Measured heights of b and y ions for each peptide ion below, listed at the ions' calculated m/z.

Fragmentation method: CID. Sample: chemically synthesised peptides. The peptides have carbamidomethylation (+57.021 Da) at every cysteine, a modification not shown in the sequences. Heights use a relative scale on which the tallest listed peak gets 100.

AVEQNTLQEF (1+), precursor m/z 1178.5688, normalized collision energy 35
m/z 423.187 (I 2) (y3)
m/z 428.214 (I 2) (b4)
m/z 536.271 (I 2) (y4)
m/z 542.257 (I 6) (b5)
m/z 637.319 (I 4) (y5)
m/z 643.305 (I 12) (b6)
m/z 751.362 (I 6) (y6)
m/z 756.389 (I 35) (b7)
m/z 879.421 (I 11) (y7)
m/z 884.447 (I 39) (b8)
m/z 1008.463 (I 12) (y8)
m/z 1013.490 (I 100) (b9)
m/z 1107.532 (I 1) (y9)

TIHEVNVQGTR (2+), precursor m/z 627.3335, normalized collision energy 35
m/z 175.119 (I 1) (y1)
m/z 215.139 (I 1) (b2)
m/z 276.167 (I 3) (y2)
m/z 333.188 (I 3) (y3)
m/z 337.683 (I 1) (y6^2)
m/z 352.198 (I 6) (b3)
m/z 387.217 (I 3) (y7^2)
m/z 461.243 (I 5) (b8^2)
m/z 461.247 (I 5) (y4)
m/z 481.241 (I 7) (b4)
m/z 520.268 (I 100) (y9^2)
m/z 540.278 (I 1) (b10^2)
m/z 560.315 (I 4) (y5)
m/z 580.309 (I 6) (b5)
m/z 674.358 (I 12) (y6)
m/z 694.352 (I 3) (b6)
m/z 773.426 (I 14) (y7)
m/z 793.420 (I 3) (b7)
m/z 902.469 (I 19) (y8)
m/z 921.479 (I 3) (b8)
m/z 978.500 (I 1) (b9)
m/z 1039.528 (I 5) (y9)
m/z 1079.548 (I 1) (b10)
m/z 1152.612 (I 1) (y10)

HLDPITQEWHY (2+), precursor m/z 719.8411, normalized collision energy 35
m/z 251.150 (I 40) (b2)
m/z 319.140 (I 15) (y2)
m/z 339.184 (I 1) (b6^2)
m/z 366.177 (I 44) (b3)
m/z 403.214 (I 1) (b7^2)
m/z 432.188 (I 1) (y6^2)
m/z 463.230 (I 1) (b4)
m/z 467.735 (I 1) (b8^2)
m/z 505.219 (I 16) (y3)
m/z 537.256 (I 5) (y8^2)
m/z 560.775 (I 1) (b9^2)
m/z 576.314 (I 11) (b5)
m/z 594.770 (I 1) (y9^2)
m/z 629.304 (I 50) (b10^2)
m/z 634.262 (I 7) (y4)
m/z 651.312 (I 1) (y10^2)
m/z 677.362 (I 5) (b6)
m/z 762.321 (I 4) (y5)
m/z 805.420 (I 6) (b7)
m/z 863.368 (I 15) (y6)
m/z 934.463 (I 26) (b8)
m/z 976.452 (I 2) (y7)
m/z 1073.505 (I 100) (y8)
m/z 1120.542 (I 36) (b9)
m/z 1188.532 (I 78) (y9)
m/z 1257.601 (I 1) (b10)
m/z 1301.616 (I 10) (y10)

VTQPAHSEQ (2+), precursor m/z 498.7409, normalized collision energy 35
m/z 147.076 (I 4) (y1)
m/z 201.123 (I 10) (b2)
m/z 276.119 (I 2) (y2)
m/z 329.182 (I 7) (b3)
m/z 334.654 (I 1) (y6^2)
m/z 363.151 (I 6) (y3)
m/z 398.683 (I 12) (y7^2)
m/z 425.706 (I 3) (b8^2)
m/z 426.235 (I 3) (b4)
m/z 449.207 (I 11) (y8^2)
m/z 571.247 (I 2) (y5)
m/z 634.331 (I 8) (b6)
m/z 668.300 (I 100) (y6)
m/z 721.363 (I 1) (b7)
m/z 796.358 (I 19) (y7)
m/z 850.405 (I 20) (b8)
m/z 897.406 (I 1) (y8)

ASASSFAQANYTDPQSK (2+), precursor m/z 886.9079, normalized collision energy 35
m/z 317.146 (I 1) (b4)
m/z 362.203 (I 1) (y3)
m/z 404.178 (I 1) (b5)
m/z 459.256 (I 100) (y4)
m/z 476.722 (I 1) (y8^2)
m/z 512.241 (I 1) (y9^2)
m/z 551.246 (I 7) (b6)
m/z 574.283 (I 39) (y5)
m/z 576.270 (I 3) (y10^2)
m/z 611.789 (I 1) (y11^2)
m/z 622.283 (I 8) (b7)
m/z 675.331 (I 40) (y6)
m/z 685.323 (I 2) (y12^2)
m/z 728.839 (I 3) (y13^2)
m/z 750.342 (I 21) (b8)
m/z 772.355 (I 14) (y14^2)
m/z 807.873 (I 11) (y15^2)
m/z 821.379 (I 27) (b9)
m/z 838.394 (I 35) (y7)
m/z 851.389 (I 4) (y16^2)
m/z 935.422 (I 18) (b10)
m/z 952.437 (I 71) (y8)
m/z 1023.474 (I 78) (y9)
m/z 1098.485 (I 23) (b11)
m/z 1151.533 (I 58) (y10)
m/z 1199.533 (I 20) (b12)
m/z 1222.570 (I 62) (y11)
m/z 1314.560 (I 84) (b13)
m/z 1369.638 (I 20) (y12)
m/z 1411.612 (I 1) (b14)
m/z 1456.670 (I 9) (y13)
m/z 1539.671 (I 9) (b15)
m/z 1543.702 (I 1) (y14)
m/z 1614.740 (I 1) (y15)
m/z 1626.703 (I 5) (b16)

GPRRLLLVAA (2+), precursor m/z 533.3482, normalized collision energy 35
m/z 155.081 (I 1) (b2)
m/z 161.092 (I 6) (y2)
m/z 260.160 (I 3) (y3)
m/z 290.688 (I 2) (b5^2)
m/z 311.183 (I 5) (b3)
m/z 347.230 (I 9) (b6^2)
m/z 373.245 (I 7) (y4)
m/z 378.261 (I 1) (y7^2)
m/z 403.772 (I 32) (b7^2)
m/z 453.306 (I 60) (b8^2)
m/z 456.311 (I 12) (y8^2)
m/z 467.284 (I 14) (b4)
m/z 488.824 (I 100) (b9^2)
m/z 504.837 (I 9) (y9^2)
m/z 580.368 (I 5) (b5)
m/z 693.452 (I 3) (b6)
m/z 755.514 (I 10) (y7)
m/z 806.536 (I 4) (b7)
m/z 905.604 (I 2) (b8)
m/z 911.615 (I 1) (y8)
m/z 976.641 (I 1) (b9)

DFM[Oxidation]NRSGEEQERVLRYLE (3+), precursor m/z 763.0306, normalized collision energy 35
m/z 261.145 (I 4) (y2)
m/z 263.103 (I 4) (b2)
m/z 347.200 (I 1) (y5^2)
m/z 384.161 (I 1) (b6^2)
m/z 396.734 (I 1) (y6^2)
m/z 410.138 (I 5) (b3)
m/z 424.208 (I 2) (y3)
m/z 474.785 (I 30) (y7^2)
m/z 477.193 (I 2) (b8^2)
m/z 524.181 (I 2) (b4)
m/z 539.306 (I 8) (y8^2)
m/z 541.714 (I 2) (b9^2)
m/z 580.309 (I 8) (y4)
m/z 603.336 (I 73) (y9^2)
m/z 605.743 (I 3) (b10^2)
m/z 667.857 (I 100) (y10^2)
m/z 670.265 (I 17) (b11^2)
m/z 680.282 (I 20) (b5)
m/z 693.393 (I 37) (y5)
m/z 732.378 (I 7) (y11^2)
m/z 748.315 (I 7) (b12^2)
m/z 767.314 (I 1) (b6)
m/z 792.461 (I 12) (y6)
m/z 797.849 (I 4) (b13^2)
m/z 804.405 (I 41) (y13^2)
m/z 824.336 (I 4) (b7)
m/z 854.391 (I 6) (b14^2)
m/z 882.455 (I 5) (y14^2)
m/z 932.442 (I 8) (b15^2)
m/z 939.477 (I 4) (y15^2)
m/z 948.562 (I 7) (y7)
m/z 953.378 (I 31) (b8)
m/z 1012.995 (I 6) (y16^2)
m/z 1013.974 (I 7) (b16^2)
m/z 1070.516 (I 8) (b17^2)
m/z 1077.605 (I 1) (y8)
m/z 1082.421 (I 15) (b9)
m/z 1086.529 (I 2) (y17^2)
m/z 1205.664 (I 1) (y9)
m/z 1210.479 (I 1) (b10)
m/z 1334.706 (I 1) (y10)
m/z 1339.522 (I 5) (b11)
m/z 1463.749 (I 1) (y11)
m/z 1707.776 (I 1) (b14)

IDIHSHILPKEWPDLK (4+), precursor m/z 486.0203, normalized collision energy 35
m/z 147.113 (I 1) (y1)
m/z 229.118 (I 3) (b2)
m/z 235.122 (I 1) (b6^3)
m/z 236.642 (I 1) (y4^2)
m/z 240.134 (I 1) (b4^2)
m/z 260.197 (I 24) (y2)
m/z 272.817 (I 1) (b7^3)
m/z 283.650 (I 1) (b5^2)
m/z 305.836 (I 1) (y7^3)
m/z 310.512 (I 1) (b8^3)
m/z 338.187 (I 1) (y8^3)
m/z 342.202 (I 1) (b3)
m/z 352.180 (I 2) (b6^2)
m/z 375.224 (I 1) (y3)
m/z 375.882 (I 1) (y9^3)
m/z 394.203 (I 2) (y6^2)
m/z 408.722 (I 6) (b7^2)
m/z 413.576 (I 1) (y10^3)
m/z 458.250 (I 3) (y7^2)
m/z 459.263 (I 1) (y11^3)
m/z 465.264 (I 8) (b8^2)
m/z 472.277 (I 3) (y4)
m/z 479.261 (I 2) (b4)
m/z 490.602 (I 1) (b12^3)
m/z 506.777 (I 5) (y8^2)
m/z 513.790 (I 1) (b9^2)
m/z 522.952 (I 1) (b13^3)
m/z 533.960 (I 8) (y13^3)
m/z 561.295 (I 100) (b14^3)
m/z 563.319 (I 3) (y9^2)
m/z 571.654 (I 31) (y14^3)
m/z 577.838 (I 1) (b10^2)
m/z 598.989 (I 2) (b15^3)
m/z 609.997 (I 15) (y15^3)
m/z 619.861 (I 1) (y10^2)
m/z 642.359 (I 1) (b11^2)
m/z 658.356 (I 1) (y5)
m/z 688.390 (I 1) (y11^2)
m/z 703.352 (I 2) (b6)
m/z 731.906 (I 3) (y12^2)
m/z 735.399 (I 2) (b12^2)
m/z 783.925 (I 1) (b13^2)
m/z 787.398 (I 1) (y6)
m/z 800.436 (I 1) (y13^2)
m/z 816.436 (I 3) (b7)
m/z 841.438 (I 2) (b14^2)
m/z 914.491 (I 1) (y15^2)
m/z 915.493 (I 1) (y7)
m/z 929.520 (I 2) (b8)
m/z 1012.546 (I 1) (y8)
m/z 1154.668 (I 1) (b10)
m/z 1238.714 (I 1) (y10)

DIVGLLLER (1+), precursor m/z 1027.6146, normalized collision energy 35
m/z 304.162 (I 1) (y2)
m/z 328.187 (I 1) (b3)
m/z 385.208 (I 3) (b4)
m/z 417.246 (I 1) (y3)
m/z 498.292 (I 6) (b5)
m/z 530.330 (I 2) (y4)
m/z 611.376 (I 5) (b6)
m/z 643.414 (I 2) (y5)
m/z 700.435 (I 3) (y6)
m/z 724.460 (I 2) (b7)
m/z 799.504 (I 4) (y7)
m/z 853.503 (I 1) (b8)
m/z 912.588 (I 100) (y8)

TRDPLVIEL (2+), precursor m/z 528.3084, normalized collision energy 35
m/z 258.156 (I 1) (b2)
m/z 261.145 (I 13) (y2)
m/z 292.164 (I 1) (b5^2)
m/z 373.183 (I 2) (b3)
m/z 374.229 (I 26) (y3)
m/z 398.240 (I 16) (b7^2)
m/z 462.761 (I 100) (b8^2)
m/z 470.236 (I 1) (b4)
m/z 473.297 (I 4) (y4)
m/z 583.320 (I 7) (b5)
m/z 586.381 (I 1) (y5)
m/z 682.388 (I 49) (b6)
m/z 683.434 (I 15) (y6)
m/z 795.472 (I 55) (b7)
m/z 798.461 (I 2) (y7)
m/z 924.515 (I 12) (b8)

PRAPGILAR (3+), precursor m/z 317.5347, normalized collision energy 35
m/z 163.103 (I 1) (b3^2)
m/z 175.119 (I 4) (y1)
m/z 180.124 (I 29) (y3^2)
m/z 211.629 (I 1) (b4^2)
m/z 236.666 (I 6) (y4^2)
m/z 240.140 (I 7) (b5^2)
m/z 246.156 (I 55) (y2)
m/z 254.161 (I 2) (b2)
m/z 296.682 (I 41) (b6^2)
m/z 325.198 (I 2) (b3)
m/z 349.221 (I 1) (y7^2)
m/z 353.224 (I 16) (b7^2)
m/z 359.240 (I 100) (y3)
m/z 388.742 (I 1) (b8^2)
m/z 422.251 (I 1) (b4)
m/z 427.272 (I 3) (y8^2)
m/z 472.324 (I 4) (y4)
m/z 479.272 (I 44) (b5)
m/z 529.346 (I 4) (y5)
m/z 592.357 (I 25) (b6)
m/z 626.398 (I 1) (y6)